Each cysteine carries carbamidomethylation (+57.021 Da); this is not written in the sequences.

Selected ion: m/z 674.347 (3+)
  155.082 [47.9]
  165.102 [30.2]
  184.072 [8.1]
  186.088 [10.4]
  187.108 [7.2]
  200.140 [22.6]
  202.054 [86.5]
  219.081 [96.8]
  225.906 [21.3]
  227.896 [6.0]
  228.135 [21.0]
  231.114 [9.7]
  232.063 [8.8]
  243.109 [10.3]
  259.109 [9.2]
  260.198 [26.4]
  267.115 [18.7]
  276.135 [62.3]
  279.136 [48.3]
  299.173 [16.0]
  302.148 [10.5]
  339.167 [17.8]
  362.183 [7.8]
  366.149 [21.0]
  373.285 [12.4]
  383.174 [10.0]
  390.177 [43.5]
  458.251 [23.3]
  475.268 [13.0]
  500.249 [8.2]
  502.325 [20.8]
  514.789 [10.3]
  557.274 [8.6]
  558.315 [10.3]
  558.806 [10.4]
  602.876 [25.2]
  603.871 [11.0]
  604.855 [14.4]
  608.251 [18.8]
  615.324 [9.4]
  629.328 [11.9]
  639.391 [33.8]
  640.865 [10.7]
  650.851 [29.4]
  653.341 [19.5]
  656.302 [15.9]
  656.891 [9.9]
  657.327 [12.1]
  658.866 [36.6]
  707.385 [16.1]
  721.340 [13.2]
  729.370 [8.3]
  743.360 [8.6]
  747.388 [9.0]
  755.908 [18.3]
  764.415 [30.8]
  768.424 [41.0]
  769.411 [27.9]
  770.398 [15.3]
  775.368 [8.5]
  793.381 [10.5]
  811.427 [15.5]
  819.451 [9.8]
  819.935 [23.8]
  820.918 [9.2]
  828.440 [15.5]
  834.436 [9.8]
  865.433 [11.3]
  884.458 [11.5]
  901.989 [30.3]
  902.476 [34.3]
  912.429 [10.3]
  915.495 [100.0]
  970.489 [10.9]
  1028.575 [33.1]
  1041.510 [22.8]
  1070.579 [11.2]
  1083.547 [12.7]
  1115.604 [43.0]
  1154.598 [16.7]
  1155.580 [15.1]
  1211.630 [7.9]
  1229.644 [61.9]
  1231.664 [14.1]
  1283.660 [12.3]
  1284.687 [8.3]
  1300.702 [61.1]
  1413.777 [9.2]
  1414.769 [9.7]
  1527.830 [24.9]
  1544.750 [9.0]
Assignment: AM(+15.99)FQNLANSLFEHELIK [99%]
Calculated monoisotopic mass: 2020.0088 Da; Cleavages seen: 14 of 16; Precursor neutral mass: 2020.019 Da
Interpreted peaks: 260.198 [y2], 373.285 [y3], 502.325 [y4], 639.391 [y5], 768.424 [y6], 915.495 [y7], 458.251 [y7^2], 1028.575 [y8], 514.789 [y8^2], 1115.604 [y9], 558.315 [y9^2], 1229.644 [y10], 615.324 [y10^2], 1300.702 [y11], 650.851 [y11^2], 1413.777 [y12], 707.385 [y12^2], 1527.830 [y13], 764.415 [y13^2], 828.440 [y14^2], 901.989 [y15^2], 219.081 [b2], 366.149 [b3], 608.251 [b5], 721.340 [b6], 1211.630 [y10-18], 1283.660 [y11-17], 755.908 [y13-17^2], 819.451 [y14-18^2], 819.935 [y14-17^2], 155.082 [b2-64], 302.148 [b3-64], 186.088 [internal-AN], 200.140 [internal-NL-28], 228.135 [internal-NL], 243.109 [internal-QN], 276.135 [internal-FQ], 299.173 [internal-NLA], 390.177 [internal-FQN], 1414.769 [y12 M+1]

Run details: Proteins were cut into peptides with trypsin. How were the spectra acquired? On Q Exactive HF, using HCD.